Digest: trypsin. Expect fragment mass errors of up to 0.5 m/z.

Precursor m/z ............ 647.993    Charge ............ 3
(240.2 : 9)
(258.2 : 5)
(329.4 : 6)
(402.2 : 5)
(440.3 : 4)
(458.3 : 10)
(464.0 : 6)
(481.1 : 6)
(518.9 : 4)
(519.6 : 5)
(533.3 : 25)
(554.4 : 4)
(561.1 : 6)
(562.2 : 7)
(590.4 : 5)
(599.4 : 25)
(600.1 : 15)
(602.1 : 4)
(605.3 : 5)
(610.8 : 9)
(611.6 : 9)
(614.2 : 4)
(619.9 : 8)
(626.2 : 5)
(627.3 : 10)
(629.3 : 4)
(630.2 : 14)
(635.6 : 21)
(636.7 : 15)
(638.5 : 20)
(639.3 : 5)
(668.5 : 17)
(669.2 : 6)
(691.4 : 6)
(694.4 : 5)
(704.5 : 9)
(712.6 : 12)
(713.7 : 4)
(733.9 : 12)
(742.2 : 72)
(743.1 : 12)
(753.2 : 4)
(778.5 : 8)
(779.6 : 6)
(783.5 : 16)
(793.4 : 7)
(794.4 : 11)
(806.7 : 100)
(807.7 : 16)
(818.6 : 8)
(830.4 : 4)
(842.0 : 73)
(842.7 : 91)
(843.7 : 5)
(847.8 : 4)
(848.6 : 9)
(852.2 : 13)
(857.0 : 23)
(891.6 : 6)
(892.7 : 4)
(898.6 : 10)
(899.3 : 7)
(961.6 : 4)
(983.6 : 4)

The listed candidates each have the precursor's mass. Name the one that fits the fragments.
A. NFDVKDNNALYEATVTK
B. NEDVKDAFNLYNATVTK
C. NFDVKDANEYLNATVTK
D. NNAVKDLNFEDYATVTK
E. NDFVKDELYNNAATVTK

The answer is E. Number of matched b and y ions: 6 for A, 6 for B, 6 for C, 6 for D and 14 for E.

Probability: 99%
Labelled peaks:
- 458.3: b4-H2O+
- 590.4: y6+
- 610.8: b10-H2O++
- 619.9: b10++
- 704.5: y7+
- 712.6: b12++
- 733.9: y13++
- 783.5: y14++
- 818.6: y8+
- 830.4: b7-H2O+
- 857.0: y15++
- 898.6: b16++
- 961.6: b8+